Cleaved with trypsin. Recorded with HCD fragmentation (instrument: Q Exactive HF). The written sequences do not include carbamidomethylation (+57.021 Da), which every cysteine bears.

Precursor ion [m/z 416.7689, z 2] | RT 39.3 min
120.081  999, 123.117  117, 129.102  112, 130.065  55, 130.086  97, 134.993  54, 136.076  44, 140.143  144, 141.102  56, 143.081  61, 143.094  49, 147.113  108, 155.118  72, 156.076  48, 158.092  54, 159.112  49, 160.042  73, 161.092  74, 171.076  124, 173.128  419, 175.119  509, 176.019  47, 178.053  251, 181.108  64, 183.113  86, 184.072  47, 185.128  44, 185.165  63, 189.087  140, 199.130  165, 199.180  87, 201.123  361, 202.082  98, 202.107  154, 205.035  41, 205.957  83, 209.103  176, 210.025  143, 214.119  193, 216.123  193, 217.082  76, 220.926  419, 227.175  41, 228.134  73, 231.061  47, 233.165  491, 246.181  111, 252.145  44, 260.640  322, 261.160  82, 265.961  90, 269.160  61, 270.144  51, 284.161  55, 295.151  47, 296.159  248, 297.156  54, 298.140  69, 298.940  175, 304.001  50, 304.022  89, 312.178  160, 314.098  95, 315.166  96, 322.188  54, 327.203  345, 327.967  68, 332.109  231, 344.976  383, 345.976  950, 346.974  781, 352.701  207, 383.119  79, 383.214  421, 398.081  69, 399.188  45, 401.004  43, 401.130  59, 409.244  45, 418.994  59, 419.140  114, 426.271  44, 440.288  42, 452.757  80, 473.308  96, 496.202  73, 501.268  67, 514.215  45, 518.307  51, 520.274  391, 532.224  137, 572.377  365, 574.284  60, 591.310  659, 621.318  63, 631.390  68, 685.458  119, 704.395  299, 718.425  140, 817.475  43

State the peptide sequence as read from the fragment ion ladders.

The precursor at m/z 416.7689 with charge 2+ has a neutral mass of 831.523 Da.

The y ions, taken from the C-terminus, build up from water plus a proton (19.018):
y1 147.113: +128.095 = K
y2 246.181: +99.068 = V
y4 473.308: +227.127 = perhaps A + R, or L/I + N, or Q + V (order unknown)
y5 572.377: +99.069 = V
y6 685.458: +113.081 = L/I
Subtract the last y ion from the whole peptide (MH+): 147.07 = F

Reading, N- to C-terminus: FLV[227.127]VK (unresolved stretches are given as masses). Leu and Ile weigh the same, so both are written L.

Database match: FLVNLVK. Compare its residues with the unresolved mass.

Gap 227.127 -> NL (227.127)
Peptide mass: 831.522 Da (calculated).

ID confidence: high, 95%
Marked peaks:
120.08	imm F
129.10	y1-H2O
130.09	y1-NH3
147.11	y1
233.17	a2
246.18	y2
261.16	b2
473.31	y4
572.38	y5
685.46	y6
Looks chimeric with: LSTDDLNSLIAHAHR (4+), giving y1 175.12, b2 201.12, y2 312.18, y3 383.21, y4 520.27, b5 532.22, y5 591.31, y6 704.40, y7 817.48